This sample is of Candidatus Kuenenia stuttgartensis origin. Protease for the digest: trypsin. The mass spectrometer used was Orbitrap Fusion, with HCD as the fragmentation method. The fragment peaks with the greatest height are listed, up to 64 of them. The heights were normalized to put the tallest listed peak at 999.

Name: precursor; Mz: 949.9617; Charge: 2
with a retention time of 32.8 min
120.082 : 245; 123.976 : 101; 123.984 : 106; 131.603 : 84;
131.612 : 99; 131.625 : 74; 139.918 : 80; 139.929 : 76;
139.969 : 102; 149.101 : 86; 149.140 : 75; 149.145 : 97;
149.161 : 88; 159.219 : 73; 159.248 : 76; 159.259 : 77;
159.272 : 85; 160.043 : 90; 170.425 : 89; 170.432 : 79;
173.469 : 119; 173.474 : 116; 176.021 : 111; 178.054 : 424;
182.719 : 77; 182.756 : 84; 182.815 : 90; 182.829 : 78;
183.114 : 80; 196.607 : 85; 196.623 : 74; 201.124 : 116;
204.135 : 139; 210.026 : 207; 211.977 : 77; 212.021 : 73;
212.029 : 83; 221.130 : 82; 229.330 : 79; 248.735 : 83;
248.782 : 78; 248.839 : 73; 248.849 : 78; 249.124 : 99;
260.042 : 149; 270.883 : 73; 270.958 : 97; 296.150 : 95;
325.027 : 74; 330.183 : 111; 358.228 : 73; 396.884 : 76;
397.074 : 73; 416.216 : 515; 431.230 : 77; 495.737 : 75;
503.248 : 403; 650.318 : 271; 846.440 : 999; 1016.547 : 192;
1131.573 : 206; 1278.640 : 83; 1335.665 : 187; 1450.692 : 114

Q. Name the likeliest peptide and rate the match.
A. VTFTDGFDGLPVFSPDGK (99%)

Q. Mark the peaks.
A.
204.135,y2
416.216,y4
503.248,y5
650.318,y6
846.440,y8
1016.547,y10
1131.573,y11
1278.640,y12
1335.665,y13
1450.692,y14
201.124,b2
183.114,b2-H2O
330.183,b3-H2O
431.230,b4-H2O
221.130,int. TF-CO
249.124,int. TF
120.082,immonium F

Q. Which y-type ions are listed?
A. y2, y4, y5, y6, y8, y10, y11, y12, y13 and y14.

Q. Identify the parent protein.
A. PDZ domain-containing protein (KSMBR1_3243, Q1PUT2, Kuenenia stuttgartiensis), residues 319 to 336 (not unique: other genes encoding it, 1).

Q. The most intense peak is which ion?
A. Peak m/z 846.440 -> y8: the last 8 residues (PVFSPDGK), charge 1+.

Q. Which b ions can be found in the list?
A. b2.